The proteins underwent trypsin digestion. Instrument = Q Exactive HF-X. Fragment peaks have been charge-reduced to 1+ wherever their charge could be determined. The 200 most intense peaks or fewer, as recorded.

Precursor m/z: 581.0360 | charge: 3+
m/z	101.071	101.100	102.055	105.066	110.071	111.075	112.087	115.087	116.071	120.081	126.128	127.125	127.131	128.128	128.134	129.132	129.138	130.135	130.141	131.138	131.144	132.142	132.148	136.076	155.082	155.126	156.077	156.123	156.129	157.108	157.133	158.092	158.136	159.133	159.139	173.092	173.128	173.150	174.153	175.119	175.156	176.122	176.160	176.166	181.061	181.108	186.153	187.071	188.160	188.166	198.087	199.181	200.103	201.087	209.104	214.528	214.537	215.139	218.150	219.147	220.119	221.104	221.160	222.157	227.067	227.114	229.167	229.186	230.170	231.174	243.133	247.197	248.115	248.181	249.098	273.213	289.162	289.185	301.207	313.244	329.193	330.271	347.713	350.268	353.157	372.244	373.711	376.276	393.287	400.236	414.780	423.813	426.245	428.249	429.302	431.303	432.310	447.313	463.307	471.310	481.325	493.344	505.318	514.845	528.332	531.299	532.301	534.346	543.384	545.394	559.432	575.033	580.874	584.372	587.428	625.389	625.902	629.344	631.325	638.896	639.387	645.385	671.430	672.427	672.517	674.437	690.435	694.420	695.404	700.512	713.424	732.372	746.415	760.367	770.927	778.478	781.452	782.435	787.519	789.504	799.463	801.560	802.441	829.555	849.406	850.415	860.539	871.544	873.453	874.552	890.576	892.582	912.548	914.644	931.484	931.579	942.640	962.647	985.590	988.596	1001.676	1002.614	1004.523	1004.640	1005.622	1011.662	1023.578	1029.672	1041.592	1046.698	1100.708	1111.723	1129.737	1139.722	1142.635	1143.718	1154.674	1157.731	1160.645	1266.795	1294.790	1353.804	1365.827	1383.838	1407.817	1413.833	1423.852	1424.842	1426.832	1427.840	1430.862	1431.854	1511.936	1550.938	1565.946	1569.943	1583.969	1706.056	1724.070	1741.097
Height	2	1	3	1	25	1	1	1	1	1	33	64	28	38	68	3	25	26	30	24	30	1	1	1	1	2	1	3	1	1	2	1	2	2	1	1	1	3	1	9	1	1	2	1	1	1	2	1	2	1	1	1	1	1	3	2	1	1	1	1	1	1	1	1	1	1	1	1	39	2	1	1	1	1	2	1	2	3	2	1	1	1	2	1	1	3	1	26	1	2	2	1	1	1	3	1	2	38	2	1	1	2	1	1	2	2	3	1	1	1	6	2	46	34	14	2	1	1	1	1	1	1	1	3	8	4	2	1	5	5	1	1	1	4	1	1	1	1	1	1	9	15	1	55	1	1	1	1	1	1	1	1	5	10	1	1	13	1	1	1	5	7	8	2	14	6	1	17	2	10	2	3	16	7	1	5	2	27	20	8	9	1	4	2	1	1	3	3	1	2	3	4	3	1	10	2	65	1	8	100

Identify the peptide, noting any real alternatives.
[TMT6plex]-K[TMT6plex]IEISQHAK[TMT6plex]
Match confidence: 0.99

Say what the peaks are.
m/z 376.276: y1
m/z 447.313: y2
m/z 584.372: y3
m/z 799.463: y5
m/z 400.236: y5++
m/z 912.548: y6
m/z 1041.592: y7
m/z 1154.674: y8
m/z 587.428: b1
m/z 700.512: b2
m/z 829.555: b3
m/z 942.640: b4
m/z 1029.672: b5
m/z 1157.731: b6
m/z 1294.790: b7
m/z 1365.827: b8
m/z 429.302: y2-H2O
m/z 694.420: y4-H2O
m/z 695.404: y4-NH3
m/z 781.452: y5-H2O
m/z 782.435: y5-NH3
m/z 1023.578: y7-H2O
m/z 463.307: b4-NH3++
m/z 1011.662: b5-H2O
m/z 1139.722: b6-H2O
m/z 638.896: b7-H2O++
m/z 639.387: b7-NH3++
m/z 559.432: a1
m/z 672.517: a2
m/z 801.560: a3
m/z 914.644: a4
m/z 1001.676: a5
m/z 1129.737: a6
m/z 1266.795: a7
m/z 575.033: prec-H2O+++
m/z 1741.097: prec
m/z 181.108: internal HA-CO
m/z 209.104: internal HA
m/z 215.139: internal IE-CO
m/z 243.133: internal IE
m/z 353.157: internal SQH
m/z 101.071: immonium Q
m/z 102.055: immonium E
m/z 110.071: immonium H
m/z 230.170: tag ion
m/z 126.128: reporter ion
m/z 127.125: reporter ion
m/z 127.131: reporter ion
m/z 128.128: reporter ion
m/z 128.134: reporter ion
m/z 129.132: reporter ion
m/z 129.138: reporter ion
m/z 130.135: reporter ion
m/z 130.141: reporter ion
m/z 131.138: reporter ion
m/z 131.144: reporter ion
m/z 111.075: immonium H isotope
m/z 132.142: reporter ion isotope
m/z 132.148: reporter ion isotope
m/z 231.174: tag ion isotope

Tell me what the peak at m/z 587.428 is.
At m/z 587.428: b1, corresponding to the first residue (K), charge 1+.

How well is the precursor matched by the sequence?
Computed m/z 581.0362, giving -0.3 ppm error.